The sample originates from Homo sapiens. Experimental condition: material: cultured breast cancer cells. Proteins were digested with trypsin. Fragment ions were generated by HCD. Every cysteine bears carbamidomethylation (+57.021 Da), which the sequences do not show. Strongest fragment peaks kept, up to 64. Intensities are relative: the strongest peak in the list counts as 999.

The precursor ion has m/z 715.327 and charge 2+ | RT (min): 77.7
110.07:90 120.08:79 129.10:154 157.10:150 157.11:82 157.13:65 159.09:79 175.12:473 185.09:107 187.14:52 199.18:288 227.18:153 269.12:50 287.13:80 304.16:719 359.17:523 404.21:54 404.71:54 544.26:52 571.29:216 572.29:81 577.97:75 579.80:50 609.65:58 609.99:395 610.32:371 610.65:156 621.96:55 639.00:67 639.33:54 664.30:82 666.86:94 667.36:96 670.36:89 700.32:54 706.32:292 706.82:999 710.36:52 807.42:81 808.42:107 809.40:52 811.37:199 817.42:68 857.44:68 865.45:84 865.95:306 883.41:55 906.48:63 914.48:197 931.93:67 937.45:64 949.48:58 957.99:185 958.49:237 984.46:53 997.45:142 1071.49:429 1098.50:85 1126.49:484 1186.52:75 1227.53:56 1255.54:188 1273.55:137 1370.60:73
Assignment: RSDSAFFWEER (99%)
Formula: C64H88N18O20
Observed mass: 1428.639 Da
Ions assigned:
110.07 90 ?
120.08 79 F immonium
129.10 154 ?
157.10 150 ?
157.11 82 ?
157.13 65 ?
159.09 79 W immonium
175.12 473 y1
185.09 107 ?
187.14 52 ?
199.18 288 ?
227.18 153 ?
269.12 50 ?
287.13 80 y2-17
304.16 719 y2
359.17 523 b3
404.21 54 ?
404.71 54 ?
544.26 52 ?
571.29 216 ?
572.29 81 ?
577.97 75 ?
579.80 50 ?
609.65 58 ?
609.99 395 ?
610.32 371 ?
610.65 156 ?
621.96 55 ?
639.00 67 ?
639.33 54 ?
664.30 82 b6
666.86 94 ?
667.36 96 ?
670.36 89 ?
700.32 54 ?
706.32 292 prec-18^2
706.82 999 prec-17^2
710.36 52 ?
807.42 81 ?
808.42 107 ?
809.40 52 ?
811.37 199 b7
817.42 68 ?
857.44 68 ?
865.45 84 ?
865.95 306 ?
883.41 55 ?
906.48 63 ?
914.48 197 ?
931.93 67 ?
937.45 64 ?
949.48 58 ?
957.99 185 ?
958.49 237 ?
984.46 53 y7
997.45 142 b8
1071.49 429 y8
1098.50 85 a9
1126.49 484 b9
1186.52 75 y9
1227.53 56 ?
1255.54 188 b10
1273.55 137 y10
1370.60 73 ?